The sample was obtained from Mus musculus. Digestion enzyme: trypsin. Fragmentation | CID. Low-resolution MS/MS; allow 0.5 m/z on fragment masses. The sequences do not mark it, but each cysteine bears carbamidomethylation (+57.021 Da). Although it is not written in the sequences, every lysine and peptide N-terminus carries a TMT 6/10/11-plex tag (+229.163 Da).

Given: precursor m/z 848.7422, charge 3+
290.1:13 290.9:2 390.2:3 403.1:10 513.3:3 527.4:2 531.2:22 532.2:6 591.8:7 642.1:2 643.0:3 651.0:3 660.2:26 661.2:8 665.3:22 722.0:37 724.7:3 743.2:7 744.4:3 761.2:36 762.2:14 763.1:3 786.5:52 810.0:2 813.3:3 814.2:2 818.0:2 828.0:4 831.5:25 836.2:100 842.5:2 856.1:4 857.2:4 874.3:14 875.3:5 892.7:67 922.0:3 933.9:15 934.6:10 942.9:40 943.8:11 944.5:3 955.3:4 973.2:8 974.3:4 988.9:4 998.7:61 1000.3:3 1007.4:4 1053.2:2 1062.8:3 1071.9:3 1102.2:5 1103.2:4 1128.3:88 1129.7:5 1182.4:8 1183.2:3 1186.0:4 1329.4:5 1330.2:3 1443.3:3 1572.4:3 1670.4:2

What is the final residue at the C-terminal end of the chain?
The residue is arginine (R).

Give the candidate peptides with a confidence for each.
NGDENYMEFLEVLTEQLDR 0.99

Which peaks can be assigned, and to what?
290.1: y2
403.1: y3
531.2: y4
532.2: y4 iso1
642.1: y5-H2O
660.2: y5
661.2: y5 iso1
665.3: b9++
722.0: b10++
743.2: y6-H2O
744.4: y6-H2O iso1
761.2: y6
762.2: y6 iso1
786.5: b11++
836.2: b12++
874.3: y7
875.3: y7 iso1
892.7: b13++
933.9: b14-H2O++
942.9: b14++
955.3: y8-H2O
1007.4: b15++
1053.2: b7
1128.3: b17++
1182.4: b8
1183.2: b8 iso1
1329.4: b9
1330.2: b9 iso1

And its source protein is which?
Solute carrier family 12 member 5 (Slc12a5, Q91V14), residues 1104 to 1122.

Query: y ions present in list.
y2, y3, y4, y5, y6 and y7.

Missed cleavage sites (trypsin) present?
The peptide contains none.

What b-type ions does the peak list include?
b7, b8, b9, b10, b11, b12, b13, b14, b15 and b17.